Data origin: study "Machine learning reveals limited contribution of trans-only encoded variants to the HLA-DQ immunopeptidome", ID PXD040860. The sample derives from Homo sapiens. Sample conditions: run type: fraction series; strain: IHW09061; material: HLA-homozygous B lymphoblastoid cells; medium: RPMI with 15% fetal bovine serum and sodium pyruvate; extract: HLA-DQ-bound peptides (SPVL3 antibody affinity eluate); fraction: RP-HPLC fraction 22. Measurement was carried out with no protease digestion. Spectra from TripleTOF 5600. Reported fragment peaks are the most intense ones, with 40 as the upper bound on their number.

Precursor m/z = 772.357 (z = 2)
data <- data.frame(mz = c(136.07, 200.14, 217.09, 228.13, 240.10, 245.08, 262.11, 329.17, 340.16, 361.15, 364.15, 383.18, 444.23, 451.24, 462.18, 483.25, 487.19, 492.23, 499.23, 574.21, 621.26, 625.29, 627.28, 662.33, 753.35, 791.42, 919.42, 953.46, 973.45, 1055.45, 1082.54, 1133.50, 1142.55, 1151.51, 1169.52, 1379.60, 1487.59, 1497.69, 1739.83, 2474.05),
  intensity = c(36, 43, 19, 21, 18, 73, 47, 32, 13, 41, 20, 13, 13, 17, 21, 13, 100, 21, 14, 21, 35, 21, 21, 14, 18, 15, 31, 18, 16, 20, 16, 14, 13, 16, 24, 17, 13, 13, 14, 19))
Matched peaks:
262.11	y2
625.29	y5
753.35	y6
228.13	b2
662.33	b6
919.42	b8
1169.52	b10
245.08	y2-NH3
1151.51	b10-H2O
200.14	a2
364.15	internal-TDF
136.07	imm Y
Suggested sequence: NLTDFAEQYSIQD (99%)
Modified residues: none; Chemical formula: C67H98N16O26; Theoretical neutral mass: 1542.6838 Da; Explained intensity: 38%; Backbone bonds with an ion: 6 of 12; From protein: Apolipoprotein B-100 (APOB, P04114); Position in protein: 2560-2572; Taxon: Homo sapiens